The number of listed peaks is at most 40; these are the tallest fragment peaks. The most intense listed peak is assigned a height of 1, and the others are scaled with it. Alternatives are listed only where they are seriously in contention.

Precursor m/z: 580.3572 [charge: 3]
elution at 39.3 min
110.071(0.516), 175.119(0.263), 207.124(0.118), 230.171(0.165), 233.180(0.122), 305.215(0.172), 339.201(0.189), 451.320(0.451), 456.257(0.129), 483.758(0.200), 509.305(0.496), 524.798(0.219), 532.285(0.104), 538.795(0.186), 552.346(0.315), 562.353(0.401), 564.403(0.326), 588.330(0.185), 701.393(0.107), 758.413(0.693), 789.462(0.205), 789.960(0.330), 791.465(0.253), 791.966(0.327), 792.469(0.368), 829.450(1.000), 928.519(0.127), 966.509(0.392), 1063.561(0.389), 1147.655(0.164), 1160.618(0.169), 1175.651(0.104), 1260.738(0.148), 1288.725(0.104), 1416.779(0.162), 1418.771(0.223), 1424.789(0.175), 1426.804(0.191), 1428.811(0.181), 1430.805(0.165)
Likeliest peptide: [TMTpro]-LRQENMVLK[TMTpro]
Conf.: highly likely
Calculated monoisotopic mass: 1738.0421 Da
Error: +4.4 ppm
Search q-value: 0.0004
From protein: Sterol regulatory element-binding protein 2 (SREBF2, Q12772)
Precursor neutral mass: 1738.050 Da
Order not shown by the fragments: L1-M6
Annotation:
451.320,y1 +K[TMTpro]
564.403,y2 +L
538.795,b6(2+)
1175.651,b7 +V
588.330,b7(2+)
1288.725,b8 +L
1147.655,y7-H2O
928.519,b5-NH3
1260.738,a8
305.215,intact tag

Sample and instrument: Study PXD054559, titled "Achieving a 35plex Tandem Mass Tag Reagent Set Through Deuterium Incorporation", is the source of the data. Species: Homo sapiens. The digest was prepared with trypsin. Peptide fragmentation: HCD.